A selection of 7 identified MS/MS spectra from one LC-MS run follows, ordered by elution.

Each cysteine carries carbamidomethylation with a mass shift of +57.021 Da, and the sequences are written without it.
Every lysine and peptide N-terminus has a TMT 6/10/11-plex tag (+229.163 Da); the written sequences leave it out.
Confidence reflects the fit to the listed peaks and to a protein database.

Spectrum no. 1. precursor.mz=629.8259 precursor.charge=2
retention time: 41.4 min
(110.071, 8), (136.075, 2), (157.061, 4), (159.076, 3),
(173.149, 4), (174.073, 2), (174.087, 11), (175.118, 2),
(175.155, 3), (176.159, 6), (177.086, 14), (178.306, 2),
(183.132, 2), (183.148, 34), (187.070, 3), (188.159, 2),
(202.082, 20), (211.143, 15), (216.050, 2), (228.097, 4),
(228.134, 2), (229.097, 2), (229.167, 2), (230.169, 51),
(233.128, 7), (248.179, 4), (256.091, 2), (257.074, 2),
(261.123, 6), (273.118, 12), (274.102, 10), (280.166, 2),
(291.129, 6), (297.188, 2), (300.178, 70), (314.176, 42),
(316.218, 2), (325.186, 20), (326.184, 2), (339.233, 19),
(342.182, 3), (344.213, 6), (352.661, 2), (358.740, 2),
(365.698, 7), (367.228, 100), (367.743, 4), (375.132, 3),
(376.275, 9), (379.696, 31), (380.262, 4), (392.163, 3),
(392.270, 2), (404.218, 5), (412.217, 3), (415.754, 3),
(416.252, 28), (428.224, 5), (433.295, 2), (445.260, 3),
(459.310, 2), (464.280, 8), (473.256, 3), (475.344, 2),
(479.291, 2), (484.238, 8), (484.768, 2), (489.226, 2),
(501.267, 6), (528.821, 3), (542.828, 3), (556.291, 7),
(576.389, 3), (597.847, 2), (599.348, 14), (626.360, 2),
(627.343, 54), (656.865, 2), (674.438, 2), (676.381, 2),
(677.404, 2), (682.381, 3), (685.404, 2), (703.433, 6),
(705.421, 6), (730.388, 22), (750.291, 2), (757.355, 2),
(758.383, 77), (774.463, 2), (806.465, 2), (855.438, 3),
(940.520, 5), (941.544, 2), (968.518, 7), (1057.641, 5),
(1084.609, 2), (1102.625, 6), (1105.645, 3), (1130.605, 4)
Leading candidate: HPYMPINSA
Probability: 99%
Modified residues: only the fixed ones; Intensity explained: 65%
Peak identities: 367.228 [b1]; 758.383 [b4]; 627.343 [b3]; 230.169 [whole tag]; 183.148 [int PI-CO]; 379.696 [b4 2+]; 730.388 [a4]; 325.186 [int PIN]; 202.082 [int NS]; 339.233 [a1]; 211.143 [int PI]; 599.348 [a3]; 177.086 [y2]; 273.118 [y3-H2O]; 174.087 [int NS-CO]; 274.102 [y3-NH3]; 110.071 [imm H]; 484.238 [y5-NH3]; 464.280 [b2]; 233.128 [int PY-CO]; 968.518 [b6]; 291.129 [y3]; 261.123 [int PY]; 501.267 [y5]; 940.520 [a6]; 428.224 [b5 2+]; 404.218 [y4]; 159.076 [y2-H2O]; 392.163 [int PYM]; 342.182 [int MPI]; 412.217 [int PINS]; 855.438 [b5]; 136.075 [imm Y]; 228.134 [int IN]; 484.768 [b6 2+]

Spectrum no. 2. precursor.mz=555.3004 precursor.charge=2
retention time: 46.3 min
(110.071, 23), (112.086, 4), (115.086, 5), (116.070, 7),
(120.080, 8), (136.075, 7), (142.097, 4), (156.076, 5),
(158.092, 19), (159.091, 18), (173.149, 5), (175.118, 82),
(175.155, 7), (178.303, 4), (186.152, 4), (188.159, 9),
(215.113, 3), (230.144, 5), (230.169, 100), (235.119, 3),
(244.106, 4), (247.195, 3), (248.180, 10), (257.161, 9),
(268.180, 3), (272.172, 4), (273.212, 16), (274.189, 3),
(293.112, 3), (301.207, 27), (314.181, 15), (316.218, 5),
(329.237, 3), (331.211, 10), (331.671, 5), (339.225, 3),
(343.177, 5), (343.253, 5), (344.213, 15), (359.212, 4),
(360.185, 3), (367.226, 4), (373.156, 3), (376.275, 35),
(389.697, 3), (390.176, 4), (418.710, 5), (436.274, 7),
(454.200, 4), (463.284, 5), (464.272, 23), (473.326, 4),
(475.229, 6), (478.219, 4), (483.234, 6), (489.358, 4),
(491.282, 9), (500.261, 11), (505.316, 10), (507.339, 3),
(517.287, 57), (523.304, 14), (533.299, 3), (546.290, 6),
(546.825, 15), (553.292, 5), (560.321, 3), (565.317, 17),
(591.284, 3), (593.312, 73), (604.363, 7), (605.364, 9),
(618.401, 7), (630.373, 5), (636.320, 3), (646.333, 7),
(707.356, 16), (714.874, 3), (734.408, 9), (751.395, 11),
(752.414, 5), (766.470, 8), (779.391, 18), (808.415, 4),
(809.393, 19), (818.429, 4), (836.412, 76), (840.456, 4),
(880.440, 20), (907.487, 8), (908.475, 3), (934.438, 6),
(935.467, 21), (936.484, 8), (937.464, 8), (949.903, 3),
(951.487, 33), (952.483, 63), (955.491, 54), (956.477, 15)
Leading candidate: AYEWGVR
Probability: 99%
Modified residues: only the fixed ones; Intensity explained: 51%
Peak identities: 230.169 [whole tag]; 175.118 [y1]; 836.412 [b5]; 593.312 [b3]; 517.287 [y4]; 301.207 [b1]; 464.272 [b2]; 809.393 [y6]; 158.092 [y1-NH3]; 779.391 [b4]; 159.091 [imm W]; 565.317 [a3]; 273.212 [a1]; 314.181 [y3-NH3]; 751.395 [a4]; 500.261 [y4-NH3]; 331.211 [y3]; 257.161 [y2-NH3]; 136.075 [imm Y]; 436.274 [a2]; 646.333 [y5]; 546.290 [precursor-H2O 2+]; 343.177 [int WGV]; 112.086 [imm R-NH3]; 244.106 [int WG]; 808.415 [a5]; 293.112 [int YE]; 274.189 [y2]

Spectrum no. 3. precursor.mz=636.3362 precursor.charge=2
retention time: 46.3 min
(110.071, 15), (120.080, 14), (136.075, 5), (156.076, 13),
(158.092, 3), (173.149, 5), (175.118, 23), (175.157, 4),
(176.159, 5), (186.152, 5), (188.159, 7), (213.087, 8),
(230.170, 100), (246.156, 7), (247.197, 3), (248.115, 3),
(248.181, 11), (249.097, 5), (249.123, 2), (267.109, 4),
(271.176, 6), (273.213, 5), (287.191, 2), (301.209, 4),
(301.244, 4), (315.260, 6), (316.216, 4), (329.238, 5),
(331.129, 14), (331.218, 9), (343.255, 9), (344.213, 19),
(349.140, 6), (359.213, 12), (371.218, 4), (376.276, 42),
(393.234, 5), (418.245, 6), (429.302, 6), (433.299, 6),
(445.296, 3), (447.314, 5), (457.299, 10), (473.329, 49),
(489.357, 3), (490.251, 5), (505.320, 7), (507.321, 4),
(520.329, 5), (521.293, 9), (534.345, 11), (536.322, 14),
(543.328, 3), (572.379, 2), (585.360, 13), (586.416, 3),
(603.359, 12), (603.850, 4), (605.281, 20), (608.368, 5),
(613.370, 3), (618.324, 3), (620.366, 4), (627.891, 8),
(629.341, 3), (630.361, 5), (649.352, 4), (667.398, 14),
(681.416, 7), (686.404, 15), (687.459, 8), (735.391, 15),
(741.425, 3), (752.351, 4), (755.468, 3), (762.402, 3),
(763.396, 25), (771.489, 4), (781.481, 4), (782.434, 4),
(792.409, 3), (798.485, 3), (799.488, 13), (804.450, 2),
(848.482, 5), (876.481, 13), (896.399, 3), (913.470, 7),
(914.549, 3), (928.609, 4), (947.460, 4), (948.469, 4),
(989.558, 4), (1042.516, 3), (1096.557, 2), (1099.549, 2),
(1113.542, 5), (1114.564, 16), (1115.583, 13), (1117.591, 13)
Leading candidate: EMDFSGK
Probability: 99%
Modified residues: only the fixed ones; Intensity explained: 28%
Peak identities: 230.170 [whole tag]; 376.276 [y1]; 605.281 [b3]; 120.080 [imm F]; 667.398 [y4]; 359.213 [b1]; 331.218 [a1]; 913.470 [y6]; 433.299 [y2]; 520.329 [y3]; 490.251 [b2]; 752.351 [b4]; 782.434 [y5]; 896.399 [b6]

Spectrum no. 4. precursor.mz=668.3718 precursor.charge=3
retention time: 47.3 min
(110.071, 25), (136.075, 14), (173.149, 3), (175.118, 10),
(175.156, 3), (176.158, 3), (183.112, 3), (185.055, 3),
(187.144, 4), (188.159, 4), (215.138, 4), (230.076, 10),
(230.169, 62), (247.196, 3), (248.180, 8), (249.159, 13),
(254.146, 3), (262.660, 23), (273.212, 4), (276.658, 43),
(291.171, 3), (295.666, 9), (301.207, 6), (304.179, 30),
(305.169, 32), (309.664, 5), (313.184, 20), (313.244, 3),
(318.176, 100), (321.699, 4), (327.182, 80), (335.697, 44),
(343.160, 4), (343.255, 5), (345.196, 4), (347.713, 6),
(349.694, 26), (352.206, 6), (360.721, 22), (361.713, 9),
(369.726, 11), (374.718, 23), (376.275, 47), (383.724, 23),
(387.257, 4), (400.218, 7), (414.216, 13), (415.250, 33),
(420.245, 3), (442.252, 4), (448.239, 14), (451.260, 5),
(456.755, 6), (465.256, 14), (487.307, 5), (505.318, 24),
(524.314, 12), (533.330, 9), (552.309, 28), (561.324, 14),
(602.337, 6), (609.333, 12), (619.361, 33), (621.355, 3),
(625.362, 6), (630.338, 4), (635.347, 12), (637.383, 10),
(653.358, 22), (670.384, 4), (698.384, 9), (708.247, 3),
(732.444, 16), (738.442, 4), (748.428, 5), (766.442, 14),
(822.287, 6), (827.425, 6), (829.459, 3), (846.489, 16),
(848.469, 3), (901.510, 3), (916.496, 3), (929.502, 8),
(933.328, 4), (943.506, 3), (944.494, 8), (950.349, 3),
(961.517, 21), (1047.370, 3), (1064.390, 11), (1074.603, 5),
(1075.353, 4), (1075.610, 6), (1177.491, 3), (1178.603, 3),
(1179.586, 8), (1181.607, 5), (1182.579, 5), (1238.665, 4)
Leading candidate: ANHTIYIN(deam)NLNEK
Probability: 95%
Modified residues: deamidation on N8; Intensity explained: 60%
Peak identities: 318.176 [b4-H2O 2+]; 327.182 [b4 2+]; 230.169 [whole tag]; 376.275 [y1]; 276.658 [b3 2+]; 415.250 [b2]; 619.361 [y3]; 552.309 [b3]; 110.071 [imm H]; 505.318 [y2]; 383.724 [b5 2+]; 374.718 [b5-H2O 2+]; 653.358 [b4]; 961.517 [y6]; 846.489 [y5]; 732.444 [y4]; 465.256 [b6 2+]; 136.075 [imm Y]; 766.442 [b5]; 524.314 [a3]; 635.347 [b4-H2O]; 230.076 [int N(deam)N]; 929.502 [b6]; 944.494 [y6-NH3]; 301.207 [b1]; 625.362 [a4]; 602.337 [y3-NH3]; 1075.610 [y7 iso1]; 1074.603 [y7]; 748.428 [b5-H2O]; 487.307 [y2-H2O]; 215.138 [int TI]; 387.257 [a2]; 738.442 [a5]; 343.160 [int IN(deam)N]; 187.144 [int TI-CO]; 273.212 [a1]; 829.459 [y5-NH3]; 901.510 [a6]; 943.506 [y6-H2O]

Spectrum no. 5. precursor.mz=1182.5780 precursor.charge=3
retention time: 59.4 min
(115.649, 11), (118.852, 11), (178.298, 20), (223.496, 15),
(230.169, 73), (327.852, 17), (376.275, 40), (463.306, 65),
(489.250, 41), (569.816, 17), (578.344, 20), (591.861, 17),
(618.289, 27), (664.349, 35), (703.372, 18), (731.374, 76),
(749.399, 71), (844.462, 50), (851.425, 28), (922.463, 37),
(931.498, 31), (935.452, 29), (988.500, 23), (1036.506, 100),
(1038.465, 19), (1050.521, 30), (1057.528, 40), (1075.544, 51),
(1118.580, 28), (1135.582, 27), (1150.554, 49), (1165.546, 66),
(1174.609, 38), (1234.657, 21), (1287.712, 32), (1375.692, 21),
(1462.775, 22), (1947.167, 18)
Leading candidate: GSDELLSGSVLSSPNSNMSSMVVTAN(deam)GNDSK at M+2
Probability: 90%
Modified residues: deamidation on N26; Intensity explained: 64%
Peak identities: 1036.506 [y8]; 731.374 [b5]; 230.169 [whole tag]; 749.399 [y5]; 463.306 [y2]; 1075.544 [b9]; 844.462 [b6]; 489.250 [b3]; 1057.528 [b9-H2O]; 376.275 [y1]; 1174.609 [b10]; 1287.712 [b11]; 931.498 [b7]; 935.452 [y7]; 1135.582 [y9]; 618.289 [b4]; 988.500 [b8]; 1234.657 [y10]; 578.344 [y3]

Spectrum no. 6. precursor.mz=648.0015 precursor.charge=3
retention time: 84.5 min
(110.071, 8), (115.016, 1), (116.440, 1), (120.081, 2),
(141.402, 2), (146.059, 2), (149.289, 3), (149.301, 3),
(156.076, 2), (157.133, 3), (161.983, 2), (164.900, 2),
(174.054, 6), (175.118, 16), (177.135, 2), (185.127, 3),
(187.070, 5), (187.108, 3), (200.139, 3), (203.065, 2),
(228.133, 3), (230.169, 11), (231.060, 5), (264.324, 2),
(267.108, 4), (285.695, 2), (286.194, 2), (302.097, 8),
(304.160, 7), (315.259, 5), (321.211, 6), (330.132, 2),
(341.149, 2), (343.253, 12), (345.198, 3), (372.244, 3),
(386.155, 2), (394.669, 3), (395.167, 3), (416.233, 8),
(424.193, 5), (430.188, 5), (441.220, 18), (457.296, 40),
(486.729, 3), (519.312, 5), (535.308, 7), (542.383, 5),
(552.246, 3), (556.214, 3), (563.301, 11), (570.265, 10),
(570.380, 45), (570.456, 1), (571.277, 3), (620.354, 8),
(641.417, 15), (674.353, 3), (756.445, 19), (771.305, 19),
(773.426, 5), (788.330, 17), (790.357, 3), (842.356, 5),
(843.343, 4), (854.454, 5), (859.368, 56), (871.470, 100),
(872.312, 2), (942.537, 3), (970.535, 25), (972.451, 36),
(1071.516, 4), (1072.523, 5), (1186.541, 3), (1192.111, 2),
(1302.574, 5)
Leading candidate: INLADDVLAW(diox)EHER
Probability: 90%
Modified residues: dioxidation on W10; Intensity explained: 79%
Peak identities: 871.470 [b6]; 859.368 [y6]; 570.380 [b3]; 457.296 [b2]; 972.451 [y7]; 970.535 [b7]; 771.305 [y5-NH3]; 756.445 [b5]; 441.220 [y3]; 788.330 [y5]; 175.118 [y1]; 641.417 [b4]; 343.253 [b1]; 230.169 [whole tag]; 570.265 [y4]; 302.097 [int ADD]; 110.071 [imm H]; 304.160 [y2]; 542.383 [a3]; 231.060 [int DD]; 187.070 [int AD]; 315.259 [a1]; 424.193 [y3-NH3]; 430.188 [y6 2+]; 267.108 [int EH]; 1071.516 [y8]; 157.133 [int LA-CO]; 1186.541 [y9]; 486.729 [y7 2+]; 556.214 [int AW(diox)EH]; 942.537 [a7]; 200.139 [int NL-CO]; 185.127 [int LA]; 552.246 [y4-H2O]; 394.669 [y5 2+]; 228.133 [int NL]; 203.065 [int DD-CO]; 386.155 [y5-NH3 2+]

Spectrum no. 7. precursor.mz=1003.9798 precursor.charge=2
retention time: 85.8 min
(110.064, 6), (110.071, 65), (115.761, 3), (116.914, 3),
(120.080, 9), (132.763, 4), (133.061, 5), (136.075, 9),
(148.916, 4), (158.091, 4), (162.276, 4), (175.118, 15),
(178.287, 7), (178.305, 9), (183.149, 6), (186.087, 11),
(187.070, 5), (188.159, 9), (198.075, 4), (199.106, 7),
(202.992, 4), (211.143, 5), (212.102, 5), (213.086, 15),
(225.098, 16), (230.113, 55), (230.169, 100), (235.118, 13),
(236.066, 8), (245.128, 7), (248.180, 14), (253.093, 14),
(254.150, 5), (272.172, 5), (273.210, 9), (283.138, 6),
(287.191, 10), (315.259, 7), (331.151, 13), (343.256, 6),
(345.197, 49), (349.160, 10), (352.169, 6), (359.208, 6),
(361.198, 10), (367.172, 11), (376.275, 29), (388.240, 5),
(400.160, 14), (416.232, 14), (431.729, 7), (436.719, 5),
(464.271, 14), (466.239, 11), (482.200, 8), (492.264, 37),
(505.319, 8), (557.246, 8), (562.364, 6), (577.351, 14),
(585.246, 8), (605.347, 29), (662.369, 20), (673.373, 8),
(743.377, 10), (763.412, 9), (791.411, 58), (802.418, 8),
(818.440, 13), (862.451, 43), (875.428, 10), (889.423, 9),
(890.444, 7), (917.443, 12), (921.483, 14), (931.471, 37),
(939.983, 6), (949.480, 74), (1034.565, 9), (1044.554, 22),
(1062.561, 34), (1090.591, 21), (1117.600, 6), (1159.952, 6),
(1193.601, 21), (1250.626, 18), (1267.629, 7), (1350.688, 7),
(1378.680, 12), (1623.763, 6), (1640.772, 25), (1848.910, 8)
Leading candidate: DFLGEASIMGQFDHPN
Probability: 99%
Modified residues: only the fixed ones; Intensity explained: 68%
Peak identities: 230.169 [whole tag]; 949.480 [b7]; 110.071 [imm H]; 791.411 [b5]; 230.113 [y2]; 345.197 [b1]; 862.451 [b6]; 931.471 [b7-H2O]; 492.264 [b2]; 1062.561 [b8]; 605.347 [b3]; 1640.772 [b13]; 1044.554 [b8-H2O]; 1193.601 [b9]; 662.369 [b4]; 1250.626 [b10]; 225.098 [int DH-CO]; 213.086 [y2-NH3]; 921.483 [a7]; 400.160 [int FDH]; 464.271 [a2]; 253.093 [int DH]; 577.351 [a3]; 235.118 [int HP]; 1378.680 [b11]; 186.087 [int GQ]; 367.172 [y3]; 349.160 [y3-H2O]; 1034.565 [a8]; 763.412 [a5]; 120.080 [imm F]; 889.423 [b14 2+]; 482.200 [y4]; 1350.688 [a11]; 1623.763 [b13-NH3]; 133.061 [y1]; 212.102 [y2-H2O]; 187.070 [int GE]; 158.091 [int GQ-CO]

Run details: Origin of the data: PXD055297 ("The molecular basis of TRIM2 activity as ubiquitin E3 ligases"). Species in the dataset: Homo sapiens and Mus musculus. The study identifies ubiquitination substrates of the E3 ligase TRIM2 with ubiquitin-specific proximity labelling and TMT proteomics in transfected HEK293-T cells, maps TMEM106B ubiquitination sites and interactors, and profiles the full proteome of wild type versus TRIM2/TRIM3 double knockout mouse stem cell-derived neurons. Recorded for this sample: method: TMT isobaric labelling, high pH reversed-phase fractionation, nanoLC-MS/MS DDA; fraction: fraction 11. The sample was digested using trypsin. Tandem mass spectra were obtained by HCD.